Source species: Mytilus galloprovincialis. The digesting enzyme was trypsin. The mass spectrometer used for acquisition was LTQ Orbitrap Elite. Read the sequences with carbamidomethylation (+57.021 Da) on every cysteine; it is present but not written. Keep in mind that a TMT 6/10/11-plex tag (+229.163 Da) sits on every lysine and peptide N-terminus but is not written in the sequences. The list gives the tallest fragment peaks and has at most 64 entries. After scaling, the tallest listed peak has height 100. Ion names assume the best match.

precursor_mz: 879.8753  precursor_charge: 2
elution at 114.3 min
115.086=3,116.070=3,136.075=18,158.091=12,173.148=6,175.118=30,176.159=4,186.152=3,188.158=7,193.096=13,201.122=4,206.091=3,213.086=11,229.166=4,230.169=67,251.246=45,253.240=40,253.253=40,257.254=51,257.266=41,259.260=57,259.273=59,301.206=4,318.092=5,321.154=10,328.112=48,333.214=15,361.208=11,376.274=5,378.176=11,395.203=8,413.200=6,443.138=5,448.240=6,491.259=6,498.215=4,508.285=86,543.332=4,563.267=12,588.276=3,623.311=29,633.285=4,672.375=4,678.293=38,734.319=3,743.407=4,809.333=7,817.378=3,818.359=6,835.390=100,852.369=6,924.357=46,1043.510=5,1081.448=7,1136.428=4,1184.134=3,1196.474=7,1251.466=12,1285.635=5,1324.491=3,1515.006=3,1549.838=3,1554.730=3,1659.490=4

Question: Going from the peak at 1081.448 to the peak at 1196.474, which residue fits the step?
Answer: Here the gap is 115.026, a match for aspartate (D) with its residue mass of 115.027.

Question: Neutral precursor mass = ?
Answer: The neutral mass is 1757.736 Da, from (m/z − 1.00728) × 2.

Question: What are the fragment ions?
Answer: [(175.12, "y1"), (395.20, "y3"), (508.29, "y4"), (623.31, "y5"), (835.39, "y7"), (1081.45, "y9"), (1196.47, "y10"), (361.21, "b1"), (448.24, "b2"), (563.27, "b3"), (678.29, "b4"), (809.33, "b5"), (924.36, "b6"), (1136.43, "b8"), (1251.47, "b9"), (158.09, "y1-NH3"), (321.15, "y2-NH3"), (378.18, "y3-NH3"), (491.26, "y4-NH3"), (817.38, "y7-H2O"), (818.36, "y7-NH3"), (333.21, "a1"), (213.09, "internal-DP"), (318.09, "internal-SDD"), (328.11, "internal-DPD"), (443.14, "internal-DPDD"), (498.22, "internal-PDDIG"), (136.08, "imm(Y)"), (230.17, "cleaved tag")]

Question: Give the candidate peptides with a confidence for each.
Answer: MSDDMDPDDIGYR (99%)

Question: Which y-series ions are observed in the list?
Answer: y1, y3, y4, y5, y7, y9 and y10.

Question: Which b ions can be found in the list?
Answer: b1, b2, b3, b4, b5, b6, b8 and b9.

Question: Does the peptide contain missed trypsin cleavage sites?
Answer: Zero missed sites.